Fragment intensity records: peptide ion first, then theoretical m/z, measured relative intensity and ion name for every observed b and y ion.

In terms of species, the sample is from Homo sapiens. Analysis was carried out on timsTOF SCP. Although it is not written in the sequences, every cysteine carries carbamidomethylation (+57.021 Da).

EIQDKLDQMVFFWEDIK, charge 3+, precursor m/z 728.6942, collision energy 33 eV
375.224 | 80 y3 / 492.745 | 99 y7++ / 504.266 | 30 y4 / 600.800 | 100 b10++ /
690.346 | 57 y5 / 837.414 | 43 y6 / 842.425 | 47 b7 / 907.445 | 66 y14++ /
970.484 | 46 b8 / 971.474 | 64 y15++ / 984.483 | 57 y7 / 1101.525 | 26 b9

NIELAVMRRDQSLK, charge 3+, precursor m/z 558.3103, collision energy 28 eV
357.177 | 37 b3 / 470.261 | 35 b4 / 475.287 | 36 y4 / 566.816 | 57 y9++ /
599.822 | 100 b10++ / 602.335 | 89 y10++ / 658.877 | 91 y11++ / 707.367 | 92 b12++ /
723.398 | 80 y12++ / 763.909 | 32 b13++ / 779.940 | 71 y13++

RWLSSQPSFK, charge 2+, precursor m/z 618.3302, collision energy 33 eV
294.181 | 93 y2 / 381.213 | 55 y3 / 456.272 | 77 b3 / 478.266 | 100 y4 /
543.304 | 94 b4 / 630.336 | 60 b5 / 693.357 | 38 y6 / 758.394 | 41 b6 /
780.389 | 56 y7 / 893.473 | 58 y8 / 942.479 | 69 b8 / 1089.548 | 74 b9

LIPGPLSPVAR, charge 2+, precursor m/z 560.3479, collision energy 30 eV
227.175 | 60 b2 / 442.277 | 66 y4 / 529.309 | 78 y5 / 642.393 | 45 y6 /
739.446 | 66 y7 / 796.468 | 93 y8 / 893.520 | 100 y9

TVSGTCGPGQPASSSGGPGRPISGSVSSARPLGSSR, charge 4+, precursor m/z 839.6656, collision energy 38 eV
446.225 | 78 b5 / 606.255 | 18 b6 / 663.277 | 60 b7 / 779.421 | 100 y16++ /
945.409 | 7 b10

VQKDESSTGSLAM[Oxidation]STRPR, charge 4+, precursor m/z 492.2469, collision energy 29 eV
387.685 | 89 b7++ / 417.716 | 61 y7++ / 428.273 | 57 y3 / 438.209 | 15 b8++ /
471.256 | 26 b4 / 474.258 | 95 y8++ / 517.774 | 37 y9++ / 529.320 | 61 y4 /
546.285 | 82 y10++ / 596.809 | 69 y11++ / 602.296 | 60 b12++ / 616.353 | 68 y5 /
640.325 | 63 y12++ / 687.331 | 93 b6 / 748.362 | 100 y14++ / 774.363 | 48 b7 /
805.876 | 38 y15++ / 1019.464 | 28 b10

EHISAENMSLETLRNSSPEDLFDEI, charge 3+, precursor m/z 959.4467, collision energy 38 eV
261.145 | 64 y2 / 376.171 | 68 y3 / 523.240 | 89 y4 / 636.324 | 69 y5 /
751.351 | 64 y6 / 781.348 | 41 b7 / 863.415 | 100 b15++ / 950.447 | 77 b17++ /
977.446 | 39 y8 / 1063.495 | 72 b19++ / 1121.008 | 65 b20++ / 1170.039 | 53 y20++ /
1177.550 | 58 b21++ / 1251.084 | 54 b22++ / 1305.616 | 6 y23++ / 1308.598 | 51 b23++

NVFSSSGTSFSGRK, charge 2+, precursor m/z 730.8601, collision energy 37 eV
360.235 | 94 y3 / 361.187 | 100 b3 / 447.267 | 81 y4 / 448.219 | 94 b4 /
594.336 | 33 y5 / 679.305 | 49 b7 / 681.368 | 72 y6 / 780.352 | 57 b8 /
782.416 | 57 y7 / 839.437 | 64 y8 / 926.469 | 94 y9 / 1013.501 | 94 y10 /
1014.453 | 75 b10 / 1100.533 | 46 y11 / 1101.485 | 98 b11 / 1247.601 | 62 y12

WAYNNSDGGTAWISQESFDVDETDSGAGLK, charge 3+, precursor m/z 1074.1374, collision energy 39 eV
317.218 | 61 y3 / 445.277 | 78 y5 / 532.309 | 63 y6 / 647.336 | 29 y7 /
649.273 | 60 b5 / 748.384 | 100 y8 / 785.349 | 46 y15++ / 851.332 | 37 b7 /
877.426 | 91 y9 / 892.895 | 37 y17++ / 908.353 | 57 b8 / 992.453 | 45 y10 /
1042.476 | 74 y19++ / 1137.460 | 53 b11 / 1185.540 | 66 y23++ / 1206.548 | 57 y12 /
1323.539 | 35 b12 / 1353.617 | 32 y13

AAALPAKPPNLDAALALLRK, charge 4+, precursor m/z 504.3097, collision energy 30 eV
600.419 | 72 y5 / 651.364 | 100 b14++ / 696.422 | 59 y13++ / 713.503 | 76 y6 /
784.540 | 75 y7 / 970.604 | 75 y9 / 1083.688 | 13 y10

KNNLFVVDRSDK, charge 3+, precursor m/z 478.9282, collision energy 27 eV
357.188 | 32 b3 / 409.722 | 71 y7++ / 505.273 | 60 y4 / 539.798 | 41 y9++ /
587.322 | 43 b10++ / 596.820 | 55 y10++ / 617.341 | 38 b5 / 620.300 | 22 y5 /
644.836 | 100 b11++ / 653.841 | 62 y11++ / 716.409 | 37 b6 / 719.368 | 39 y6 /
818.437 | 32 y7 / 965.505 | 43 y8

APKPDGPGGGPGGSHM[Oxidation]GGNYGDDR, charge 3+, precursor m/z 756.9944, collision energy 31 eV
290.146 | 77 y2 / 297.192 | 73 b3 / 500.693 | 55 y9++ / 509.272 | 41 b5 /
635.302 | 87 b15++ / 718.286 | 52 y14++ / 765.841 | 43 b18++ / 796.322 | 59 y7 /
853.344 | 67 y8 / 880.856 | 37 y19++ / 938.369 | 94 y20++ / 986.896 | 57 y21++ /
1000.379 | 16 y9 / 1045.506 | 28 b13 / 1047.932 | 100 b23++ / 1050.943 | 68 y22++

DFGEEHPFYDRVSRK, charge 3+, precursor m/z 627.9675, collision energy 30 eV
263.103 | 40 b2 / 323.211 | 100 y5++ / 489.314 | 67 y4 / 584.317 | 57 y9++ /
715.268 | 25 b6 / 717.368 | 61 y11++ / 781.889 | 54 y12++ / 810.400 | 35 y13++

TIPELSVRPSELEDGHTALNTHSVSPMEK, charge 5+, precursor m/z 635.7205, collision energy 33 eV
276.155 | 64 y2 / 457.724 | 100 y8++ / 504.249 | 82 y4 / 591.281 | 75 y5 /
621.811 | 71 y11++ / 657.330 | 59 y12++ / 690.349 | 23 y6 / 707.853 | 60 y13++ /
776.383 | 78 y14++ / 777.381 | 60 y7 / 914.440 | 26 y8 / 926.928 | 63 y17++ /
1129.531 | 42 y10